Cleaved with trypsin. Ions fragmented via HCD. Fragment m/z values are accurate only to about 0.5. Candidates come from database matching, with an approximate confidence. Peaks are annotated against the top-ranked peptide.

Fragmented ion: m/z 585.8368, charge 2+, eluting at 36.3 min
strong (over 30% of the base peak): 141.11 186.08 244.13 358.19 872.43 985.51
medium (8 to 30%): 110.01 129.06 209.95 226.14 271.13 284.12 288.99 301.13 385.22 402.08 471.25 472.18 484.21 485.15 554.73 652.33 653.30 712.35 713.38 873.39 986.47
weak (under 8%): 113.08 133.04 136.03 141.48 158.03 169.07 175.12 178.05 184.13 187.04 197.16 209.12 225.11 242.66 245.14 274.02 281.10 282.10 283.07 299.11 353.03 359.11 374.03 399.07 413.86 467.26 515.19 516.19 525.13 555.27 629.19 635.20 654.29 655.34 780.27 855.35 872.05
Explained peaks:
y1-18 129.06
a1 158.03
b1 186.08
y2-18 226.14
y2 244.13
a2 271.13
b2-18 281.10
y3-18 283.07
y3-17 284.12
b2 299.11
y3 301.13
y4 358.19
y4 isotope 359.11
y5 471.25
y5 isotope 472.18
b4 516.19
y8 712.35
y8 isotope 713.38
y9-17 855.35
y9 872.43
y9 isotope 873.39
y10 985.51
y10 isotope 986.47
First choice: [Carbamidomethyl]-KLC[Carbamidomethyl]GAILGGPK (0.75); else K[Carbamidomethyl]LC[Carbamidomethyl]GAILGGPK (0.15)
The peaks do not settle the modification site.